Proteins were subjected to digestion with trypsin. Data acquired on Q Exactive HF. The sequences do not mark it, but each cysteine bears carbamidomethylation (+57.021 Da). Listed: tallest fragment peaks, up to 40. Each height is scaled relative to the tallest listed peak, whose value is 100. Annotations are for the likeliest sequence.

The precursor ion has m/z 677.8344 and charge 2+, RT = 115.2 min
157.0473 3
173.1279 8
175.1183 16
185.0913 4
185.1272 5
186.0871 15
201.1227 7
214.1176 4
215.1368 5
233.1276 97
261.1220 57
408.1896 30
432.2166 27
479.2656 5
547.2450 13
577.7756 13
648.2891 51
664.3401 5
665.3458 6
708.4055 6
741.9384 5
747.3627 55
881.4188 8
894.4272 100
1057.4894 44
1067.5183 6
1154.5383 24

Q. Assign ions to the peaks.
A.
175.1183,y1 +R
432.2166,y3 +QE
547.2450,y4 +D
648.2891,y5 +T
747.3627,y6 +V
894.4272,y7 +F
1057.4894,y8 +Y
1154.5383,y9 +P
577.7756,y9^2
201.1227,b2 +LS
173.1279,a2
185.0913,internal SP
233.1276,internal PY-CO
261.1220,internal PY
408.1896,internal PYF

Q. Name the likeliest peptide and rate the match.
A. LSPYFVTDQER
Est. probability: 0.99
Other candidates: none found

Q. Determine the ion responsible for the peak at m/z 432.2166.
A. m/z 432.2166, ion y3, the last 3 residues (QER), charge 1+.

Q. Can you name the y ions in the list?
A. y1, y3, y4, y5, y6, y7, y8 and y9.

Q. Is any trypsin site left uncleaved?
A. Zero.